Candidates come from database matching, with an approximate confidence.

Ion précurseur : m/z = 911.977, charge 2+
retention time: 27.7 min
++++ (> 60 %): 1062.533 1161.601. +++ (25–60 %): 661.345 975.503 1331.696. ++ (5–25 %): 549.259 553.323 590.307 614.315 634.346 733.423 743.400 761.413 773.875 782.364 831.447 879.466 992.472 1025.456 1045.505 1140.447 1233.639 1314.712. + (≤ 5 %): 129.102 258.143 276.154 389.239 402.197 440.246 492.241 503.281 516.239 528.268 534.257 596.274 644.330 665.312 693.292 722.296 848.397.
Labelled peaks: [(1062.533, "y11"), (1161.601, "y12"), (1331.696, "y14"), (975.503, "y10"), (661.345, "y6"), (1233.639, "b13"), (761.413, "b7"), (590.307, "y5"), (733.423, "a7"), (831.447, "y8"), (1045.505, "y11-NH3"), (743.400, "b7-H2O"), (549.259, "b5"), (644.330, "b6-H2O"), (503.281, "y4"), (492.241, "b4"), (129.102, "y1-H2O"), (258.143, "y2-H2O"), (389.239, "y3"), (276.154, "y2")]
Proposed sequence: KSFEGLVSGSAVASNLEK (99%)
Formula: C79H131N21O28; Calculated mass: 1821.9472 Da; Matched intensity: 78%; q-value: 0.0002; Protein match: Phosphate acetyltransferase (PPAR00522_LOCUS16379, A0A7S0VCB8); Residues: 224-241; Order taken from the database: K1-E4, G9-S10, A11-V12, E17-K18

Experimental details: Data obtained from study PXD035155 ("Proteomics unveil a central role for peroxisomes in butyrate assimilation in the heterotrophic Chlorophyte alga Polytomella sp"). Sample origin: Polytomella sp. SAG 198.80. Sample conditions: strain: SAG 198.80; material: cells; medium: HAP medium with acetate (1 gC/L); time: exponential growth phase. Proteolytic enzyme: trypsin. The instrument in this experiment was Q Exactive HF.